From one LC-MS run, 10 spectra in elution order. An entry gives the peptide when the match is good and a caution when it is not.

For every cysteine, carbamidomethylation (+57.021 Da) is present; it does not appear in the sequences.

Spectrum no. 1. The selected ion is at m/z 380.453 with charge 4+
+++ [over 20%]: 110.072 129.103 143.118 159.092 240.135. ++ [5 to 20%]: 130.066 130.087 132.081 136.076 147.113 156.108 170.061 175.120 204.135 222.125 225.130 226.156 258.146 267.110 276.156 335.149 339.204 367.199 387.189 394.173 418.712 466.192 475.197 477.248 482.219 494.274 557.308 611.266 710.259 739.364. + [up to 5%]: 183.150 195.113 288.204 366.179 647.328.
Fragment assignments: 147.113 -> y1 +K | 276.156 -> y2 +E | 647.328 -> y5 +EIE | 129.103 -> y1-H2O | 130.087 -> y1-NH3 | 258.146 -> y2-H2O | 130.066 -> y2-NH3++ | 387.189 -> y3-H2O | 240.135 -> b2-NH3 | 339.204 -> b3-NH3
Candidate: QKVEQMKEIEEK
Est. probability: 90%
Could also be: none

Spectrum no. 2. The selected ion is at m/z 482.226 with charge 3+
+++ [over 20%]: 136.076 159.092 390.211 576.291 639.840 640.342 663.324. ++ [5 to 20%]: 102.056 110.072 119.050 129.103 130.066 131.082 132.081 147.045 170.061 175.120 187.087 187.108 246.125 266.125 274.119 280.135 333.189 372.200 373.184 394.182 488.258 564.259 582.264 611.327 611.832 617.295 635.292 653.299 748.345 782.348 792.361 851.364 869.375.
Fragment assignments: 175.120 -> y1 +R | 582.264 -> y4 +FME | 653.299 -> y5 +A | 782.348 -> y6 +E | 663.324 -> b5 | 792.361 -> b6 +E | 564.259 -> y4-H2O | 635.292 -> y5-H2O | 102.056 -> Imm-E | 136.076 -> Imm-Y | 159.092 -> Imm-W
Candidate: LYAWEEAFMER
Est. probability: 90%
Could also be: none

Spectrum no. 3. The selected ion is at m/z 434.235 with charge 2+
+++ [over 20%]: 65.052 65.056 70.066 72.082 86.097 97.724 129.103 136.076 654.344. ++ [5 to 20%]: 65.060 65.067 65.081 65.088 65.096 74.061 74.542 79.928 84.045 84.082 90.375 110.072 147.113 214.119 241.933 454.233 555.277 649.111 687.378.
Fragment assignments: 147.113 -> y1 +K | 454.233 -> y4 +YGS | 555.277 -> y5 +T | 654.344 -> y6 +V | 214.119 -> b2 +VN | 129.103 -> y1-H2O | 72.082 -> Imm-V | 74.061 -> Imm-T | 84.082 -> Imm-K-NH3 | 136.076 -> Imm-Y
Candidate: VNVTYGSK
Est. probability: 95%
Could also be: none

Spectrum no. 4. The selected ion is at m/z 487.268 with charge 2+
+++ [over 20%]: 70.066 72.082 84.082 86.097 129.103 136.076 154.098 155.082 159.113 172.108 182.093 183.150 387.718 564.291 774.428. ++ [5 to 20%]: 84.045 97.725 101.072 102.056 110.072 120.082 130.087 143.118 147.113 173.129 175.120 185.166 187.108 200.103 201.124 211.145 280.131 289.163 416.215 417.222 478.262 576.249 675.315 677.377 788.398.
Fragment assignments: 175.120 -> y1 +R | 289.163 -> y2 +N | 417.222 -> y3 +Q | 564.291 -> y4 +F | 677.377 -> y5 +I | 774.428 -> y6 +P | 387.718 -> y6++ | 200.103 -> b2 +QA | 182.093 -> b2-H2O | 280.131 -> b3-NH3 | 101.072 -> a1 | 172.108 -> a2 | 478.262 -> precursor-H2O++ | 183.150 -> internal-PI-CO | 211.145 -> internal-PI | 70.066 -> Imm-P | 84.045 -> Imm-Q-NH3 | 86.097 -> Imm-L/I | 120.082 -> Imm-F
Candidate: QAPIFQNR
Est. probability: 99%
Could also be: none

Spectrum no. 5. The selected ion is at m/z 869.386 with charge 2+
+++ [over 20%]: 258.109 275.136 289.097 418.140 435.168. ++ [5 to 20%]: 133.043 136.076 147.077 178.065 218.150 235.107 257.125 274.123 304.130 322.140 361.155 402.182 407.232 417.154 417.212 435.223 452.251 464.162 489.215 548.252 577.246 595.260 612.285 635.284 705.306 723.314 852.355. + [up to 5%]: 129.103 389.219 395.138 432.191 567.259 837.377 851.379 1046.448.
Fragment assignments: 218.150 -> y2 +AK | 1046.448 -> y9 | 129.103 -> y1-H2O | 837.377 -> precursor-CH4SO++
Candidate: M(ox)TGDSLAHGDQDEFAK
Est. probability: 60%
Could also be: none

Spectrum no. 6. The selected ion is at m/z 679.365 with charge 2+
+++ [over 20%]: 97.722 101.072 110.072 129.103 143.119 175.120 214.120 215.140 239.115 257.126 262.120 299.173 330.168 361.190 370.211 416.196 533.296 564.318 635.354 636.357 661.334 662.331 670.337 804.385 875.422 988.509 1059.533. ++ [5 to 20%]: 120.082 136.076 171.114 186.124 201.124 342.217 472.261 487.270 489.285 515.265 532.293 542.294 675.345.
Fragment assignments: 175.120 -> y1 +R | 675.345 -> y6 | 804.385 -> y7 +E | 875.422 -> y8 +A | 988.509 -> y9 +I | 171.114 -> b2 +IG | 299.173 -> b3 +Q | 370.211 -> b4 +A | 143.119 -> a2 | 342.217 -> a4 | 257.126 -> internal-GQA | 101.072 -> Imm-Q
Candidate: IGQAIAESENLGR
Est. probability: 99%
Could also be: none

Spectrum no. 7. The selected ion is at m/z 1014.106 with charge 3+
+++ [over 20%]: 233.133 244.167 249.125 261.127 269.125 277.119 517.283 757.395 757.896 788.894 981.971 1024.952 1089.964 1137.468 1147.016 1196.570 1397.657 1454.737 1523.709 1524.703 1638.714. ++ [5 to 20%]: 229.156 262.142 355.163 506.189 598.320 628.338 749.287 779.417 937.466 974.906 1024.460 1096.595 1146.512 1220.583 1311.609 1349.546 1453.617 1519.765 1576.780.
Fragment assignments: 1137.468 -> y10 | 1349.546 -> y12 +PD | 974.906 -> y18++ | 1089.964 -> y20++ +MV | 1146.512 -> y21++ +L | 277.119 -> b2 +FE | 506.189 -> b4 +ND | 749.287 -> b6 +GW | 249.125 -> a2 | 1147.016 -> y21++ M+1
Candidate: FENDGWLMVADNKGNPDGEHYDATCGK
Est. probability: 90%
Could also be: none

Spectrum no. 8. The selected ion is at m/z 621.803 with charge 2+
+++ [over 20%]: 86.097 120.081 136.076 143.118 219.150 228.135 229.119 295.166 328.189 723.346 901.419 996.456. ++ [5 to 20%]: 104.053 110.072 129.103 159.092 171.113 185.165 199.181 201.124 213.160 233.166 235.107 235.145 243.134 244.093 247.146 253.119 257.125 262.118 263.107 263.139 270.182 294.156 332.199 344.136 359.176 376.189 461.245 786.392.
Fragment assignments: 461.245 -> y4 | 723.346 -> y6 +FD | 996.456 -> y8 +SW | 247.146 -> b2 +VF | 219.150 -> a2 | 120.081 -> Imm-F | 159.092 -> Imm-W
Candidate: VFSWFDTQGR
Est. probability: 90%
Could also be: none

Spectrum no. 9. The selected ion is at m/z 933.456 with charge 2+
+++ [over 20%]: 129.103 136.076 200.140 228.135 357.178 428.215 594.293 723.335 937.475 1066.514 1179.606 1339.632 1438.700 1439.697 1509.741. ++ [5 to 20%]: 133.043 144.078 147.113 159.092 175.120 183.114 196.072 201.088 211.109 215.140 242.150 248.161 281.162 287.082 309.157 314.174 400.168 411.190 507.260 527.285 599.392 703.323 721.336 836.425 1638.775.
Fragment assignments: 147.113 -> y1 +K | 248.161 -> y2 +T | 507.260 -> y5 +GAM | 594.293 -> y6 +S | 723.335 -> y7 +E | 836.425 -> y8 +I | 937.475 -> y9 +T | 1066.514 -> y10 +E | 1179.606 -> y11 +I | 1339.632 -> y12 +C | 1438.700 -> y13 +V | 1509.741 -> y14 +A | 1638.775 -> y15 +E | 228.135 -> b2 +NL | 357.178 -> b3 +E | 428.215 -> b4 +A | 527.285 -> b5 +V | 129.103 -> y1-H2O | 211.109 -> b2-NH3 | 411.190 -> b4-NH3 | 200.140 -> a2 | 201.088 -> internal-EA | 215.140 -> internal-TI | 314.174 -> internal-LEA | 133.043 -> Imm-C(cam) | 1439.697 -> y13 M+1
Candidate: NLEAVCIETIESGAMTK
Est. probability: 99%
Could also be: none

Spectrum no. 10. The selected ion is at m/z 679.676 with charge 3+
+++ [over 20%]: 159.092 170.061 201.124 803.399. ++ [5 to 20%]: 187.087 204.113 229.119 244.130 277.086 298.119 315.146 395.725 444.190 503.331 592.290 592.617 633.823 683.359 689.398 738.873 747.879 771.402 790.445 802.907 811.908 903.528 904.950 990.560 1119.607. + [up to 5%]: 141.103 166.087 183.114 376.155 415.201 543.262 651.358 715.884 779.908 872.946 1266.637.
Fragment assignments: 503.331 -> y4 | 689.398 -> y6 +GE | 790.445 -> y7 +T | 395.725 -> y7++ | 903.528 -> y8 +L | 990.560 -> y9 +S | 1119.607 -> y10 +E | 1266.637 -> y11 +M(ox) | 633.823 -> y11++ | 683.359 -> y12++ +V | 747.879 -> y13++ +E | 811.908 -> y14++ +Q | 904.950 -> y15++ +W | 229.119 -> b2 +DI | 415.201 -> b3 +W | 543.262 -> b4 +Q | 651.358 -> y12-CH4SO++ | 715.884 -> y13-CH4SO++ | 738.873 -> y13-H2O++ | 779.908 -> y14-CH4SO++ | 802.907 -> y14-H2O++ | 803.399 -> y14-NH3++ | 872.946 -> y15-CH4SO++ | 201.124 -> a2 | 277.086 -> internal-M(ox)E | 315.146 -> internal-WQ | 376.155 -> internal-EVM(ox) | 444.190 -> internal-WQE | 159.092 -> Imm-W
Candidate: DIWQEVM(ox)ESLTGESLRK
Est. probability: 99%
Could also be: none

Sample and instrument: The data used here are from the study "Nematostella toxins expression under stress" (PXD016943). Species: Nematostella vectensis. Experimental condition: material: whole polyps (3 females pooled); strain: North Carolina population; treatment: control (20 °C, normal conditions). The peptides result from digestion with trypsin. Fragmentation: HCD; instrument: Q Exactive.